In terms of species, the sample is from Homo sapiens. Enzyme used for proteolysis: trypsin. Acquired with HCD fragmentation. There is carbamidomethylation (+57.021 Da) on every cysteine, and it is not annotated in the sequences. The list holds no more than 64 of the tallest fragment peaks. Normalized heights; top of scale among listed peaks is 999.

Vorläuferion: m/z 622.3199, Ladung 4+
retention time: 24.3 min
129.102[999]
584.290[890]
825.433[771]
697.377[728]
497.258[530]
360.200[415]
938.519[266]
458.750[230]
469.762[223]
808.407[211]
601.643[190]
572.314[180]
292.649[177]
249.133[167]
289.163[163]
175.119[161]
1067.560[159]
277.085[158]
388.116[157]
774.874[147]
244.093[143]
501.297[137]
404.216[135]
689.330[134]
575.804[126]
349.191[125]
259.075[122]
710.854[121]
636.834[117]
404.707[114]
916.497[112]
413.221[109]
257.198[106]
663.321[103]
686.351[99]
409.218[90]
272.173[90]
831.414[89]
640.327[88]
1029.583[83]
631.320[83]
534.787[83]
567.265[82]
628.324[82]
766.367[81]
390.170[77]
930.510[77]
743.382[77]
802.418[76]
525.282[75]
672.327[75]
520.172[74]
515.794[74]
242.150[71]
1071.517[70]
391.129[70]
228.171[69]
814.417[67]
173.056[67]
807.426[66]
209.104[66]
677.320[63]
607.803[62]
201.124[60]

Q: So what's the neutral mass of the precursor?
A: 2485.250 Da, from (m/z − 1.00728) × 4.

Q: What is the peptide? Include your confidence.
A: VKKKMEGDLNEM[+15.9949]EIQLSHANR
Reliability: 0.98
Alternatives: -

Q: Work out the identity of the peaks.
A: 173.06: internal GD | 175.12: y1 | 201.12: internal LS | 209.10: internal HA | 228.17: b2 | 242.15: internal IQ | 244.09: internal NE | 249.13: y4 2+ | 257.20: internal KK | 259.08: internal EM[+15.9949]-H2O | 277.09: internal EM[+15.9949] | 289.16: y2 | 292.65: y5 2+ | 349.19: y6 2+ | 360.20: y3 | 390.17: internal M[+15.9949]EI | 391.13: internal NEM[+15.9949] | 404.22: y7-H2O 2+ | 404.71: y7-NH3 2+ | 409.22: internal LSHA | 413.22: y7 2+ | 458.75: b8 2+ | 469.76: y8 2+ | 497.26: y4 | 520.17: internal NEM[+15.9949]E | 525.28: y9-H2O 2+ | 567.27: y5-NH3 | 572.31: b10 2+ | 575.80: y10-CH4SO 2+ | 584.29: y5 | 607.80: y10 2+ | 628.32: b11-NH3 2+ | 636.83: b11 2+ | 640.33: y11-CH4SO 2+ | 663.32: y11-H2O 2+ | 672.33: y11 2+ | 697.38: y6 | 766.37: b13-NH3 2+ | 774.87: b13 2+ | 807.43: y7-H2O | 808.41: y7-NH3 | 825.43: y7 | 831.41: b14 2+ | 916.50: b8 | 938.52: y8 | 1029.58: b9 | 1067.56: y9

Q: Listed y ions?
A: y1, y2, y3, y4, y5, y6, y7, y8, y9, y10 and y11.

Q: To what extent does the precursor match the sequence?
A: Taking 622.3177 as the calculated m/z, the error equals +3.5 ppm.

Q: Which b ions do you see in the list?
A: b2, b8, b9, b10, b11, b13 and b14.